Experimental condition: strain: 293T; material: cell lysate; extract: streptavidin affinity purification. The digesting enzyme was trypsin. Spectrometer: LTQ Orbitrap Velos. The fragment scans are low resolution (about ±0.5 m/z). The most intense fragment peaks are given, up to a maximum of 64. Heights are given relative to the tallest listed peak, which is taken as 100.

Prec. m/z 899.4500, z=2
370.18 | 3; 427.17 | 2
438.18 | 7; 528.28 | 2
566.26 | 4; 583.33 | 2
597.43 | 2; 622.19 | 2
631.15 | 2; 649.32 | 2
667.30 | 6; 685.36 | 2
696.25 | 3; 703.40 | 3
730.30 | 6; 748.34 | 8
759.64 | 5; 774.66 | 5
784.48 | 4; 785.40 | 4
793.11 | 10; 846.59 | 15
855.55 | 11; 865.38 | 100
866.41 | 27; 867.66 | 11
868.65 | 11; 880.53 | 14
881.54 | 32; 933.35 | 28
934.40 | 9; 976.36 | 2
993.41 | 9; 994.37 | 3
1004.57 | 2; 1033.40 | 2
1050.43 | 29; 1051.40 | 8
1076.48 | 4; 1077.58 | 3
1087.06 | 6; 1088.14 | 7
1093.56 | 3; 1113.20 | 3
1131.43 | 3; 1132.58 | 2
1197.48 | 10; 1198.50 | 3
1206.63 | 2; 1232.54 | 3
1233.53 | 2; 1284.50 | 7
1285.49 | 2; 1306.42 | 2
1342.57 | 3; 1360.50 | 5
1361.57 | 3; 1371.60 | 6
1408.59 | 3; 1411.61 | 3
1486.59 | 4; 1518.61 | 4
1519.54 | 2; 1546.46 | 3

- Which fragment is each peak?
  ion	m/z
y4	438.18
y5	566.26
y6	667.30
y8	865.38
y9	993.41
y10	1050.43
y11	1197.48
y12	1284.50
y13	1371.60
y14	1486.59
y15^2	793.11
b4	427.17
b7	748.34
b9	933.35
b11	1131.43
b12	1232.54
b13	1360.50
y6-H2O	649.32
y9-NH3	976.36
y10-NH3	1033.40
b6-H2O	583.33
b7-H2O	730.30
b13-H2O	1342.57
y8 iso1	866.41
b9 iso1	934.40
y9 iso1	994.37
y10 iso1	1051.40
b11 iso1	1132.58
y11 iso1	1198.50
b12 iso1	1233.53
y12 iso1	1285.49
b13 iso1	1361.57

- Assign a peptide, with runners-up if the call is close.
  VLVDSSFGQPTTQGEAR(+6)
Conf.: probable

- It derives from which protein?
  Cleavage and polyadenylation specificity factor subunit 1 (CPSF1, Q10570), residues 817 to 833.